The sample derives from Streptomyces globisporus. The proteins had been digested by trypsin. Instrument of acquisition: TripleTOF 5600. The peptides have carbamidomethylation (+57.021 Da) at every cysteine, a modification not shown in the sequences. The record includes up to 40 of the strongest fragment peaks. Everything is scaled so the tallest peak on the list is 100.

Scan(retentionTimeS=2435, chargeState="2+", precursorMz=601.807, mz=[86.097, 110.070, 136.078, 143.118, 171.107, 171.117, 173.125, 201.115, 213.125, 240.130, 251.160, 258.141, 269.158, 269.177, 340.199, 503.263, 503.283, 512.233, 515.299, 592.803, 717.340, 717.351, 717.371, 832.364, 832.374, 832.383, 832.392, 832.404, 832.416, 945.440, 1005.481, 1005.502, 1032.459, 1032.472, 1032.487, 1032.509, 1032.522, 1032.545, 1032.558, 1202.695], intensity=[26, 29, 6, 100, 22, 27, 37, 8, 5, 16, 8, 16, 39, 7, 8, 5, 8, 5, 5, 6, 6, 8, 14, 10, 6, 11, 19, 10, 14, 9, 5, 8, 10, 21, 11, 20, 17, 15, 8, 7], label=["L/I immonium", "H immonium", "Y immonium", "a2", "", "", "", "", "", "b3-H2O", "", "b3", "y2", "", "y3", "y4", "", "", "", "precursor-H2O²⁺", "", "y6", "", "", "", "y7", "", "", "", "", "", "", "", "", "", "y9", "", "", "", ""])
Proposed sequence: GISLDDVYAHL
How sure: 0.99
Explained intensity: 48%
Bonds covered: 7 of 10
Measured neutral mass: 1201.599 Da
Stretches of unproven order: G1-I2, D6-V7, H10-L11